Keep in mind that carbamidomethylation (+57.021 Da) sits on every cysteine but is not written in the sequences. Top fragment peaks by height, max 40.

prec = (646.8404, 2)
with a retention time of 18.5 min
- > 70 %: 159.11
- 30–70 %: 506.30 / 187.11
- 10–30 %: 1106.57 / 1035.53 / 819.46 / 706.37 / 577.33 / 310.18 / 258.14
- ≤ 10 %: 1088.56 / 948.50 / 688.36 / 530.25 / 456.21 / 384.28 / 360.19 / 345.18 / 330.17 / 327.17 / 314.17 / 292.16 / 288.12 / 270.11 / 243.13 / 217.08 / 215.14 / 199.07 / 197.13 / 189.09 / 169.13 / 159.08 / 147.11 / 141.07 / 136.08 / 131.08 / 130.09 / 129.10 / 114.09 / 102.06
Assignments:
102.06 imm(E)
129.10 y1-H2O
130.09 y1-NH3
131.08 internal AS-CO
136.08 imm(Y)
141.07 internal AS-H2O
147.11 y1
159.08 internal AS
159.11 a2
169.13 internal PV-CO
187.11 b2
189.09 internal SE-CO
197.13 internal PV
199.07 internal SE-H2O
215.14 internal EL-CO
217.08 internal SE
243.13 internal EL
258.14 b3
270.11 internal ASE-H2O
288.12 internal ASE
292.16 y2-H2O
310.18 y2
314.17 internal LEA
327.17 b4-H2O
330.17 internal SEL
345.18 b4
360.19 internal PVY
456.21 b5-H2O
506.30 y4
577.33 y5
688.36 y6-H2O
706.37 y6
819.46 y7
948.50 y8
1035.53 y9
1088.56 y10-H2O
1106.57 y10
Putative peptide: SVASELEAPVYK
Posterior probability: 99%
Could also be: none close
Formula: C58H93N13O20
Monoisotopic mass: 1291.6660 Da
Mass error: +0.2 ppm
Bonds covered: 9 of 11
Protein: Trigger factor (tig, B5Y8Q5)
Measured neutral mass: 1291.666 Da

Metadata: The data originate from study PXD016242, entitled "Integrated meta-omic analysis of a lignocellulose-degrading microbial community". Recorded for this sample: organism: SEM1b microbial consortium (Ruminiclostridium thermocellum, Coprothermobacter proteolyticus, Methanothermobacter thermautotrophicus and others); material: cells from culture; medium: spruce cellulose medium; time: 18 h. Protease for the digest: trypsin. Fragmentation: HCD; instrument: Q Exactive.